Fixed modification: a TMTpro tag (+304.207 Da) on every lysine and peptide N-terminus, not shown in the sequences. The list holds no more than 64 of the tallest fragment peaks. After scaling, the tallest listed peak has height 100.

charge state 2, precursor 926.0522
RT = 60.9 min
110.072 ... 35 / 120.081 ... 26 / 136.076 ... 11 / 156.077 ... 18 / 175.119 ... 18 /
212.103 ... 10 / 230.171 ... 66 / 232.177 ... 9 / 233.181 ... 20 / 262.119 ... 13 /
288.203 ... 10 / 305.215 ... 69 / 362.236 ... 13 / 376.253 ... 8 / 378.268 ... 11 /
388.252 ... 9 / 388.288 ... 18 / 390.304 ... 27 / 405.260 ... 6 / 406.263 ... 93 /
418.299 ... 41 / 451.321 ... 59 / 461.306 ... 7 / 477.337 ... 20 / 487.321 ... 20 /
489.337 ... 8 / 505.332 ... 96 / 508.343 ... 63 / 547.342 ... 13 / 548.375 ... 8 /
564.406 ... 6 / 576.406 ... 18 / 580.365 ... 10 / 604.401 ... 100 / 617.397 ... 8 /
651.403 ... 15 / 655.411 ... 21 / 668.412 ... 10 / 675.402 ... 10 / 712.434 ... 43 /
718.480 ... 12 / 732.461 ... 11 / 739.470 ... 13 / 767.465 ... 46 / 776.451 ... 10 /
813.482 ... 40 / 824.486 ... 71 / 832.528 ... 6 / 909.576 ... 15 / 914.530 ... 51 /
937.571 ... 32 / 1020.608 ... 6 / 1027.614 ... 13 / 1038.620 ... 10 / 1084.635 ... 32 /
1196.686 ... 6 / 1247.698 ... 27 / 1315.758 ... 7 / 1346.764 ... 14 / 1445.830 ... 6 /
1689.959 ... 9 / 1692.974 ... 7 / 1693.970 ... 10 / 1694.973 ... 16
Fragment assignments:
| m/z | ion |
|---|---|
| 451.321 | y1 +K |
| 508.343 | y2 +G |
| 655.411 | y3 +F |
| 712.434 | y4 +G |
| 813.482 | y5 +T |
| 914.530 | y6 +T |
| 1027.614 | y7 +I |
| 1084.635 | y8 +G |
| 1247.698 | y9 +Y |
| 1346.764 | y10 +V |
| 1445.830 | y11 +V |
| 406.263 | b1 +T |
| 505.332 | b2 +V |
| 604.401 | b3 +V |
| 767.465 | b4 +Y |
| 824.486 | b5 +G |
| 937.571 | b6 +I |
| 1038.620 | b7 +T |
| 1196.686 | b9 +TG |
| 487.321 | b2-H2O |
| 1020.608 | b7-H2O |
| 378.268 | a1 |
| 477.337 | a2 |
| 576.406 | a3 |
| 739.470 | a4 |
| 909.576 | a6 |
| 262.119 | internal-GFG |
| 120.081 | Imm-F |
| 136.076 | Imm-Y |
| 305.215 | intact tag |
Likeliest peptide: TVVYGITTGFGK (99%)
Calculated mass: 1850.0799 Da | Mass error: +5.4 ppm | Protein match: Histidine ammonia-lyase (Hal, P35492) | Residues: 161-172 | Taxon: Mus musculus | Precursor neutral mass: 1850.090 Da

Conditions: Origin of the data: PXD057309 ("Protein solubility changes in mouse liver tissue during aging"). This sample is of Mus musculus origin. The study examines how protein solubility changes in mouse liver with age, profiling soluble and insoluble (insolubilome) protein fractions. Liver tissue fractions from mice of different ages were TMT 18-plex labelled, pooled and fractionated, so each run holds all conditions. The sample: run type: fraction series; material: liver; fraction: 15. The protease here was trypsin. Mass spectrometer Orbitrap Exploris 480, fragmentation HCD.